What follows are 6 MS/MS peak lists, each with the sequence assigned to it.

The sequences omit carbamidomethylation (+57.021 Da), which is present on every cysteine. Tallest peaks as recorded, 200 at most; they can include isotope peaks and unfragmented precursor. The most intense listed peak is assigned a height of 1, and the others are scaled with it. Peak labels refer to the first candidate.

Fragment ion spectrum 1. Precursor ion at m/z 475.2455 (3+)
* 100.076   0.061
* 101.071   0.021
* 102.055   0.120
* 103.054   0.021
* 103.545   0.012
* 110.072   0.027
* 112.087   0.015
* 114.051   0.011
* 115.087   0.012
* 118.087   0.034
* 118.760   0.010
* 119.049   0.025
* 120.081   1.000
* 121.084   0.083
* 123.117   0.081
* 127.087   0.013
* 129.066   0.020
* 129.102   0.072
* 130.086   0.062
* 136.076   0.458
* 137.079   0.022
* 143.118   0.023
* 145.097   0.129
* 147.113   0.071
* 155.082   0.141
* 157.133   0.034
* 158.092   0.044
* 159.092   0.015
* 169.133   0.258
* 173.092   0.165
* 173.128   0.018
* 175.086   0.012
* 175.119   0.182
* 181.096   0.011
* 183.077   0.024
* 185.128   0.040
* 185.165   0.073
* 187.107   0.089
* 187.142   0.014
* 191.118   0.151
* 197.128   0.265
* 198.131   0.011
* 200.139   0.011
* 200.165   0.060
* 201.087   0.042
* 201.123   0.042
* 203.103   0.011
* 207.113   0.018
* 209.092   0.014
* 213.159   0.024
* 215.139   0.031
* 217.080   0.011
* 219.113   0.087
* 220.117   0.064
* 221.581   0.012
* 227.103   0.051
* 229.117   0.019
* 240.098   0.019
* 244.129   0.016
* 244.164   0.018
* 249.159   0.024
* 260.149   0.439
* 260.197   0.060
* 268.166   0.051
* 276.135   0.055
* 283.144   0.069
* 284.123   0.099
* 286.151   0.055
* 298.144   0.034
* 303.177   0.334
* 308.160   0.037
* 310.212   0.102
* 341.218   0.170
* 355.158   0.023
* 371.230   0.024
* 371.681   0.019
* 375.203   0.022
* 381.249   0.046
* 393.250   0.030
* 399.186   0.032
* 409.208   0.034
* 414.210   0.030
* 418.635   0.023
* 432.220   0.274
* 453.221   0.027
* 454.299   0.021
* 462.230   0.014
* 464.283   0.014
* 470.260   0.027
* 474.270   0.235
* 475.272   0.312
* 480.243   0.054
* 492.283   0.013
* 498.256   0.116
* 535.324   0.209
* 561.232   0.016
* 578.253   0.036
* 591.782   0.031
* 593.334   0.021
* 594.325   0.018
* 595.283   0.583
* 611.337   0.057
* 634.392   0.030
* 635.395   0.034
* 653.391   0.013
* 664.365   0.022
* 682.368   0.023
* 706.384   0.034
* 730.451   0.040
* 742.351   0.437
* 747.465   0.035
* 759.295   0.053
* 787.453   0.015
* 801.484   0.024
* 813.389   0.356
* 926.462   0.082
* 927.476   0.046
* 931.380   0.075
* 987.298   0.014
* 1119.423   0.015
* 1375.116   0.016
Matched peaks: y1 175.12, y2 303.18, y3 432.22, y4 595.28, y4^2+ 298.14, y5 742.35, y5^2+ 371.68, y6 813.39, b2 173.09, b4 399.19, b5 498.26, b6 611.34, y1-NH3 158.09, y2-NH3 286.15, y3-H2O 414.21, y4-NH3 578.25, b2-H2O 155.08, b3-H2O 284.12, b5-H2O 480.24, b6-H2O 593.33, b7-H2O 664.37, a2 145.10, a5 470.26, internal IA-CO 157.13, internal PV-CO 169.13, internal IA 185.13, internal VI-CO 185.17, internal AF-CO 191.12, internal PV 197.13, internal EP-H2O 209.09, internal VI 213.16, internal AF 219.11, internal EP 227.10, internal PVI 310.21, internal PVIA 381.25, imm. Q 101.07, imm. E 102.06, imm. R-NH3 112.09, imm. F 120.08, imm. Y 136.08, imm. F isotope 121.08, imm. Y isotope 137.08, internal PV isotope 198.13
Best match: ATEPVIAFYEQR
Confidence: very high, 99%
Theoretical neutral mass: 1422.7143 Da; Precursor mass error: +0.2 ppm; Share of listed intensity explained: 63%; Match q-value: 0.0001; Organism: Danio rerio; Neutral mass: 1422.715 Da

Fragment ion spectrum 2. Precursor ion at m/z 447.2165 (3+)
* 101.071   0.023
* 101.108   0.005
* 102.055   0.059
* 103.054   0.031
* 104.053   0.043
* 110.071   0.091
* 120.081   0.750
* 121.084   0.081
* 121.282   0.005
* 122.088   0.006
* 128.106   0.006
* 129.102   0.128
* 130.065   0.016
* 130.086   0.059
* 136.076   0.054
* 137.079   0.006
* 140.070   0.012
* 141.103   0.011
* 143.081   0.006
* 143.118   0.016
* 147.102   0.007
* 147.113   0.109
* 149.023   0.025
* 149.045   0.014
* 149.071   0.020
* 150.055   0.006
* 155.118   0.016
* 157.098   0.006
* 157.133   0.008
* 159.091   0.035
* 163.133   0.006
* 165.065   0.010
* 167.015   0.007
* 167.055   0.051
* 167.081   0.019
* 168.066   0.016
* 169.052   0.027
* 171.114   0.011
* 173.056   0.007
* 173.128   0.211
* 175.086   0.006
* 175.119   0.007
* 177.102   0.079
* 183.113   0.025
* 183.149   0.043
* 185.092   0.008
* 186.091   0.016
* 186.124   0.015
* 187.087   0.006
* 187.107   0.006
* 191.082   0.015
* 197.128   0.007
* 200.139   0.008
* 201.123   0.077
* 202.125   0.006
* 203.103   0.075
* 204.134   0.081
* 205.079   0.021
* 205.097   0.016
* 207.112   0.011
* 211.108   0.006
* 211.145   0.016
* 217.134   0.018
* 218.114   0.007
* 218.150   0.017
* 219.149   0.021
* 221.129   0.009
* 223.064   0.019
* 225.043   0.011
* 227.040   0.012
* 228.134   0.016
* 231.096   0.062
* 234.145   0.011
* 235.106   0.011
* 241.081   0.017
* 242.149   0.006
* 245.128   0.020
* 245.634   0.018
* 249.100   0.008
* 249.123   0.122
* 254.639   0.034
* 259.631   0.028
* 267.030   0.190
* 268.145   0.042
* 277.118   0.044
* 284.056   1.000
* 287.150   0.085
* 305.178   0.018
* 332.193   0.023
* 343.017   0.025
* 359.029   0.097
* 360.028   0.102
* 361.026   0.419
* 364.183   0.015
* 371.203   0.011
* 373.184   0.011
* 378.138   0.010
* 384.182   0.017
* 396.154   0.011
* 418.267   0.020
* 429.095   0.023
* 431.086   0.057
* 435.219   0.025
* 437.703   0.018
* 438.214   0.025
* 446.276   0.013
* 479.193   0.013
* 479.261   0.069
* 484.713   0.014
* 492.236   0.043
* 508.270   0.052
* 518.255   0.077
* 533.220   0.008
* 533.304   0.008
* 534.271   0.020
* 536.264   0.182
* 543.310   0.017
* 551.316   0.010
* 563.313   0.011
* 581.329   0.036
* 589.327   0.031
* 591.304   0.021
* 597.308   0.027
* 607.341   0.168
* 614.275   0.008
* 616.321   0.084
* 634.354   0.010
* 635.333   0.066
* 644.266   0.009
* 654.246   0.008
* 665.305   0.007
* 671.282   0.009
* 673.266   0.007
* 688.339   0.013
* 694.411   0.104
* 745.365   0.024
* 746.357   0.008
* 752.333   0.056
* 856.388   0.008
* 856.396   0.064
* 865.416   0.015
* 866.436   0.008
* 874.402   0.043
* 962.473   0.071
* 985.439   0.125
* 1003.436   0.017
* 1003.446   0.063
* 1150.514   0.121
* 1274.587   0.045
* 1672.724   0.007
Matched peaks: y1 147.11, y2 234.15, y3 371.20, y4 534.27, y5 665.31, y6 752.33, y7 865.42, y8 962.47, b2 231.10, y1-H2O 129.10, y1-NH3 130.09, y3-H2O^2+ 177.10, a2 203.10, imm. K 101.11, imm. E 102.06, imm. M 104.05, imm. H 110.07, imm. F 120.08, imm. Y 136.08, imm. F isotope 121.08, imm. F 2nd isotope 122.09, imm. Y isotope 137.08
Best match: TEFPLSMYHSK
Confidence: very high, 99%
Theoretical neutral mass: 1338.6278 Da; Precursor mass error: -0.1 ppm; Share of listed intensity explained: 25%; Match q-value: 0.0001; Organism: Danio rerio; Neutral mass: 1338.628 Da

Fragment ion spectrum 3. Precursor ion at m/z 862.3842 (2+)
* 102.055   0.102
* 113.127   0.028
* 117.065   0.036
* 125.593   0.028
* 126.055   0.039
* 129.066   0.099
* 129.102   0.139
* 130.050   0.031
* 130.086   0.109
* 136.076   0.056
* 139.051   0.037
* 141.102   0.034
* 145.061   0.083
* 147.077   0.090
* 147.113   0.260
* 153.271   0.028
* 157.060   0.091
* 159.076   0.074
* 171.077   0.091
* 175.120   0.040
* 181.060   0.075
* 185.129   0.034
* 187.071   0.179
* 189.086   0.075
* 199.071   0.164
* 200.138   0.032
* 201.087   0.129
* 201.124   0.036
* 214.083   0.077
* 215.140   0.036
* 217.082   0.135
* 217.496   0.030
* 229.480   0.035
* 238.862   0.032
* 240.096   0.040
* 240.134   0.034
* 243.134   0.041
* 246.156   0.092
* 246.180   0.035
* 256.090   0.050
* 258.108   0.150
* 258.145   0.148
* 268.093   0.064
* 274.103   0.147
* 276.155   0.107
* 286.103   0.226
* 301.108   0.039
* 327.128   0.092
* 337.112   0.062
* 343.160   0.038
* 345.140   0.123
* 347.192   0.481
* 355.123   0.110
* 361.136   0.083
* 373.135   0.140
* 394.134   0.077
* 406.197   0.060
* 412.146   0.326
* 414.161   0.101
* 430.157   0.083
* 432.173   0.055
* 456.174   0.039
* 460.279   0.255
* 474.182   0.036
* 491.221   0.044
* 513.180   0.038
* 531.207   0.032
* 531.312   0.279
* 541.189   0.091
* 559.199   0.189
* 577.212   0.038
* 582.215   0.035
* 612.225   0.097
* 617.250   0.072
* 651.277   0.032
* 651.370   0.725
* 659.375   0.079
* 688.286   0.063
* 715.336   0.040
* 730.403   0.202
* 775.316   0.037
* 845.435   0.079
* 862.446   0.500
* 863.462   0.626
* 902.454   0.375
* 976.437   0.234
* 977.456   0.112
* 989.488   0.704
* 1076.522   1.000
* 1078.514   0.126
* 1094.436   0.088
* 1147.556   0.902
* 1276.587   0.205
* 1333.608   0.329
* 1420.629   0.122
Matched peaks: y1 147.11, y2 276.16, y3 347.19, y4 460.28, y5 531.31, y6 659.38, y7 730.40, y8 845.44, y9 902.45, y10 989.49, y11 1076.52, y12 1147.56, y13 1276.59, y14 1333.61, b2 217.08, b6 577.21, y1-H2O 129.10, y1-NH3 130.09, y2-H2O 258.15, b2-H2O 199.07, b3-H2O 286.10, b4-H2O 373.14, b5-H2O 430.16, b6-H2O 559.20, a1 102.06, a2 189.09, internal SG-CO 117.07, internal SG 145.06, internal AS 159.08, internal AL 185.13, internal GE 187.07, internal EA 201.09, internal GEA-H2O 240.10, internal SGE-H2O 256.09, internal GEA 258.11, internal SGE 274.10, internal SGEA 345.14, internal SSGE 361.14
Best match: ESSSGEASSGDAQALAEK
Confidence: very high, 99%
Theoretical neutral mass: 1722.7544 Da; Precursor mass error: -0.3 ppm; Share of listed intensity explained: 59%; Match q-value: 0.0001; Organism: Danio rerio; Neutral mass: 1722.754 Da

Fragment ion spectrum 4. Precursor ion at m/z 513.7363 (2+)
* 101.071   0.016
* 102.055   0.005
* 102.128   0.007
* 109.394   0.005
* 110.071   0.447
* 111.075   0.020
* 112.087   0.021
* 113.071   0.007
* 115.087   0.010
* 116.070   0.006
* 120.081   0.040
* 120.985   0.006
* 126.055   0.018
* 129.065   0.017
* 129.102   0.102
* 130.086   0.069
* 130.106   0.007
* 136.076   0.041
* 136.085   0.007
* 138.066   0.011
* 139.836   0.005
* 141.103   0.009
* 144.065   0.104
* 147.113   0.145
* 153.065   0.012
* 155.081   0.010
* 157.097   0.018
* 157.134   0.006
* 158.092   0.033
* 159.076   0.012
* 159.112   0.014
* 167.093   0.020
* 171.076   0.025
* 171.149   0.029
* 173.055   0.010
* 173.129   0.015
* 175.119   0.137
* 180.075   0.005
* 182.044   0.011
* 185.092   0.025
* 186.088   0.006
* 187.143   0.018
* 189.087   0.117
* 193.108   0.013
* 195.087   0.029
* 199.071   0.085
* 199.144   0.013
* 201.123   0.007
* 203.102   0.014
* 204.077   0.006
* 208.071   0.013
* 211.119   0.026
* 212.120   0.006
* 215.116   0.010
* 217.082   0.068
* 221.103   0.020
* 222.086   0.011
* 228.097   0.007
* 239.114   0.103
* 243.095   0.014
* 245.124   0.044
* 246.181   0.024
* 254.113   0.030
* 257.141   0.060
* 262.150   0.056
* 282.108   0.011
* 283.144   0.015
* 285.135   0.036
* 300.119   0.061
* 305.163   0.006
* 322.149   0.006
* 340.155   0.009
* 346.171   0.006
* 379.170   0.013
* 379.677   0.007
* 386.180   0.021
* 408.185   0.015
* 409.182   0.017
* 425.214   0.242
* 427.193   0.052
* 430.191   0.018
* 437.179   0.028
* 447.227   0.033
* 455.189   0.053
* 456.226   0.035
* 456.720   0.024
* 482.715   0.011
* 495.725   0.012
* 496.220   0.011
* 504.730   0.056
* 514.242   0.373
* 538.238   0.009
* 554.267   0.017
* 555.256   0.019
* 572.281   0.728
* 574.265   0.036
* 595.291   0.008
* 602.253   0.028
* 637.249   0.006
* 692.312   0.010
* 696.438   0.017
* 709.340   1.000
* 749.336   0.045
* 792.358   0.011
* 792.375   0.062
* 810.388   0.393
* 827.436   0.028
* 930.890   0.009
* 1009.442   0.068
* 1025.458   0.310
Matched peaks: y1 175.12, y2 262.15, y3 425.21, y4 572.28, y5 709.34, y6 810.39, y7^2+ 456.23, b2 217.08, b4 455.19, b4^2+ 228.10, b5 602.25, y1-NH3 158.09, y2-NH3 245.12, y3-NH3 408.19, y4-H2O 554.27, y4-NH3 555.26, y5-NH3 692.31, y5-H2O^2+ 346.17, y6-H2O 792.38, b2-H2O 199.07, b3-H2O 300.12, b4-H2O 437.18, a2 189.09, a4 427.19, a5 574.27, precursor-H2O^2+ 504.73, internal TT-H2O 185.09, internal TT 203.10, internal TH-CO 211.12, internal TH-H2O 221.10, internal TH 239.11, internal HF-CO 257.14, internal HF 285.14, internal THF 386.18, imm. H 110.07, imm. R-NH3 112.09, imm. F 120.08, imm. Y 136.08, imm. H isotope 111.08, internal TH-CO isotope 212.12
Best match: DTTHFYSR
Confidence: very high, 99%
Theoretical neutral mass: 1025.4567 Da; Precursor mass error: +1.4 ppm; Share of listed intensity explained: 68%; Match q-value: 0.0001; Organism: Danio rerio; Neutral mass: 1025.458 Da

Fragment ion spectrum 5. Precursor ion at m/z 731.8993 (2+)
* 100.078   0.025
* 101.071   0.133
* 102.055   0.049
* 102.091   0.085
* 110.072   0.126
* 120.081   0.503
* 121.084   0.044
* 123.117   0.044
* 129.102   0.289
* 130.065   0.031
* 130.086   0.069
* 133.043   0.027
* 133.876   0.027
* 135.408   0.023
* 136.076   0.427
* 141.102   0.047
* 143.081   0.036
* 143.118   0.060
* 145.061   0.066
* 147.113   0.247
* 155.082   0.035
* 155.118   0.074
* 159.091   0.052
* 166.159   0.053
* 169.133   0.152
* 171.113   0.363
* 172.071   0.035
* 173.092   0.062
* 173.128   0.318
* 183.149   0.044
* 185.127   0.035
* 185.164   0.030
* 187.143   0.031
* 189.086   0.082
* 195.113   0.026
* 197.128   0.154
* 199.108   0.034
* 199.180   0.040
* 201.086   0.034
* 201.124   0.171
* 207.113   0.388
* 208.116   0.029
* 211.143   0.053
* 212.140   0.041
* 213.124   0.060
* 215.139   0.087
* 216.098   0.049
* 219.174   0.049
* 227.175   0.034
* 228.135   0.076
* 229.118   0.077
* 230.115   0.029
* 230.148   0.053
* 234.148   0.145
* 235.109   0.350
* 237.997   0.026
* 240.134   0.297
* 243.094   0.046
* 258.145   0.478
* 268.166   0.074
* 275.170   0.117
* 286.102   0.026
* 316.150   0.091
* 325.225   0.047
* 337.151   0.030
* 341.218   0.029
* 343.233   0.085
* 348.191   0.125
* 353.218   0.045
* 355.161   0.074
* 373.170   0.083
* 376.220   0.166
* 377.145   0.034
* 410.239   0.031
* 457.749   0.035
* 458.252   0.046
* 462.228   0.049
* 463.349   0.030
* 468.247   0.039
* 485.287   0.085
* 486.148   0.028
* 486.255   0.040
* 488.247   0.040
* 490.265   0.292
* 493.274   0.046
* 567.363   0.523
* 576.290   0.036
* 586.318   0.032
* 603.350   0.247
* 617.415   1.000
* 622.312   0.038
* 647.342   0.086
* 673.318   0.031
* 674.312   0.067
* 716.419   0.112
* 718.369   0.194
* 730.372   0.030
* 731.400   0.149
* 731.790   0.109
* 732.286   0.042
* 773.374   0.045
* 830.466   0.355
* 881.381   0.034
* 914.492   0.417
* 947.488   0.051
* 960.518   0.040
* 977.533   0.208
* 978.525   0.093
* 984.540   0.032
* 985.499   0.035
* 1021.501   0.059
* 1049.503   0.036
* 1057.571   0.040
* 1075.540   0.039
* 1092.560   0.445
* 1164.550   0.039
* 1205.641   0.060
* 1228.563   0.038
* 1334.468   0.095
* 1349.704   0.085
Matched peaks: y1 147.11, y2 275.17, y3 376.22, y4 490.27, y5 603.35, y6 716.42, y7 830.47, y8 977.53, y9 1092.56, y10 1205.64, y12 1349.70, b2 171.11, b3 258.15, b5 486.26, y1-H2O 129.10, y1-NH3 130.09, y5-NH3 586.32, y8-NH3 960.52, y9-NH3 1075.54, b3-H2O 240.13, b4-H2O 353.22, b5-H2O 468.25, a2 143.12, a3 230.15, internal SLD 316.15, internal NLL 341.22, internal GSLD 373.17, internal DFN 377.15, imm. Q 101.07, imm. F 120.08, imm. F isotope 121.08
Best match: LGSLDFNLLNTQK
Confidence: very high, 99%
Theoretical neutral mass: 1461.7827 Da; Precursor mass error: +0.9 ppm; Share of listed intensity explained: 38%; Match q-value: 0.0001; Organism: Danio rerio; Neutral mass: 1461.784 Da

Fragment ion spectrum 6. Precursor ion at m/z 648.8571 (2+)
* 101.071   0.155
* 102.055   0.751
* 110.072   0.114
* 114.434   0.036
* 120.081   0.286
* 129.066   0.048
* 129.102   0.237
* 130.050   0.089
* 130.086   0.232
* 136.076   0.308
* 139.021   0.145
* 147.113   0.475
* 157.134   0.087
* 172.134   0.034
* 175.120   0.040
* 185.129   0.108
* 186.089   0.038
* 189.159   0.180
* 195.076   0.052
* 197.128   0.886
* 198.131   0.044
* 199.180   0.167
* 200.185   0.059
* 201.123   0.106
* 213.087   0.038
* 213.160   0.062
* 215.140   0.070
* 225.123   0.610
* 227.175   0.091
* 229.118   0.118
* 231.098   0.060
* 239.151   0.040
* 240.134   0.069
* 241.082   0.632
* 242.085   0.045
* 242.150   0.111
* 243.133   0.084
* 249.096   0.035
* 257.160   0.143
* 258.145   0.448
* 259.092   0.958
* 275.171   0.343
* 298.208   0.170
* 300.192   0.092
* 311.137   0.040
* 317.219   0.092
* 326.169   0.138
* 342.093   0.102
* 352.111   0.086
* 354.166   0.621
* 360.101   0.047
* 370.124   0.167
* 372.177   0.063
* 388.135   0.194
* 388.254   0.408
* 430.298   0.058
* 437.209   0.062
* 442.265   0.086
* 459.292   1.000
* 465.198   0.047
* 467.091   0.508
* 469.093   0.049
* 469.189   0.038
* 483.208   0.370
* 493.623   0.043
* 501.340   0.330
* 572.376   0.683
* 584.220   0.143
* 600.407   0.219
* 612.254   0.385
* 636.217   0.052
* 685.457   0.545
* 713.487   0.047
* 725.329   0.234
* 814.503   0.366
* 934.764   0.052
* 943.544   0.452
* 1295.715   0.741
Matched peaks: y1 147.11, y2 275.17, y3 388.25, y4 459.29, y5 572.38, y6 685.46, y7 814.50, y8 943.54, b2 225.12, b3 354.17, b4 483.21, b5 612.25, b6 725.33, y1-H2O 129.10, y1-NH3 130.09, y2-H2O 257.16, y2-NH3 258.15, y4-NH3 442.27, b4-H2O 465.20, a2 197.13, a3 326.17, internal LA-CO 157.13, internal LA 185.13, internal LL-CO 199.18, internal LE-CO 215.14, internal LL 227.18, internal EE-CO 231.10, internal EE-H2O 241.08, internal LQ 242.15, internal LE 243.13, internal EE 259.09, internal EEE-H2O 370.12, internal LEE 372.18, internal EEE 388.14, imm. Q 101.07, imm. E 102.06, a2 isotope 198.13, internal LL-CO isotope 200.19, internal EE-H2O isotope 242.09
Best match: [Gln->pyro-Glu]-QLEEELLALQK
Confidence: very high, 99%
Theoretical neutral mass: 1295.6973 Da; Precursor mass error: +1.8 ppm; Share of listed intensity explained: 72%; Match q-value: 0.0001; Organism: Danio rerio; Neutral mass: 1295.700 Da

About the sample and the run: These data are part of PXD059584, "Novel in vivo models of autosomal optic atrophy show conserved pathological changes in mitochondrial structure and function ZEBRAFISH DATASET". The origin of the sample is Danio rerio. The proteins were cleaved with trypsin. Acquisition was done on Q Exactive. Processing: isotope clusters collapsed and converted to charge 1; other peaks left as measured.